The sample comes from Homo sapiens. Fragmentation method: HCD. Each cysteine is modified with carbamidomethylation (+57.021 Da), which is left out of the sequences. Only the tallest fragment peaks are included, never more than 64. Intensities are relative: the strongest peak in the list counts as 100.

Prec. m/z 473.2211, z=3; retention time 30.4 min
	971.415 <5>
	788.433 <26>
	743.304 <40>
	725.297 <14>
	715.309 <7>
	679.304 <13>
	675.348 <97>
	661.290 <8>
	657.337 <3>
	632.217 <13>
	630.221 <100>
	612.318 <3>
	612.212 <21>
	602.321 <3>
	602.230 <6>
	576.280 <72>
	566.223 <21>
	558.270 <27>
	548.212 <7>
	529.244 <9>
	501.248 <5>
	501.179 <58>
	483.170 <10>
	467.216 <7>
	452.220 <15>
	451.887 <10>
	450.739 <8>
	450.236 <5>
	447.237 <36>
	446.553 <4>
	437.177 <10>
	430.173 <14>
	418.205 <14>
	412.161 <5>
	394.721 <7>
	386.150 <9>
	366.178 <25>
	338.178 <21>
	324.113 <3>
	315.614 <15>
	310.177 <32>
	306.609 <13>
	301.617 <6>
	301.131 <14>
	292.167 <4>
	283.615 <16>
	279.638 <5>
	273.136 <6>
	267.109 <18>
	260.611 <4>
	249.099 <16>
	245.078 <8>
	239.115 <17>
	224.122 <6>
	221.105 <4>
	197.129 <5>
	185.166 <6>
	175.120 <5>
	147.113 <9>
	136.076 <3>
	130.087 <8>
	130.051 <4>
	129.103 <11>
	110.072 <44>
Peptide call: HTM[Oxidation]DELVEHYK - 0.99
Modifications: oxidation on M3; Monoisotopic mass: 1416.6344 Da; Precursor error: +5.0 ppm; Share of listed intensity explained: 89%; Cleavages seen: 9 of 10; Organism: Homo sapiens; Residues whose order the peaks leave open: H1-T2
Fragment annotation:
ion	m/z
H immonium	110.072
y1-H2O	129.103
y1-NH3	130.087
Y immonium	136.076
y1	147.113
b2-H2O	221.105
y3(2+)	224.122
b2	239.115
internal DE	245.078
internal EH-H2O	249.099
internal EH	267.109
internal HY-CO	273.136
y4-H2O(2+)	279.638
y2-H2O	292.167
internal HY	301.131
b5-H2O(2+)	306.609
y2	310.177
b5(2+)	315.614
y5(2+)	338.178
internal VEH	366.178
b3	386.150
y6(2+)	394.721
internal EHY-H2O	412.161
internal EHY	430.173
b4-CH4SO	437.177
y3	447.237
y7-H2O(2+)	450.236
parent-CH4SO(3+)	451.887
parent-CH4SO(3+) isotope	452.220
parent-H2O(3+)	467.216
b4-H2O	483.170
b4	501.179
internal VEHY	529.244
y4-H2O	558.270
b5-CH4SO	566.223
y4	576.280
a5	602.230
b5-H2O	612.212
b5	630.221
y5-H2O	657.337
y5	675.348
b6-CH4SO	679.304
a6	715.309
b6-H2O	725.297
b6	743.304
y6	788.433
b8	971.415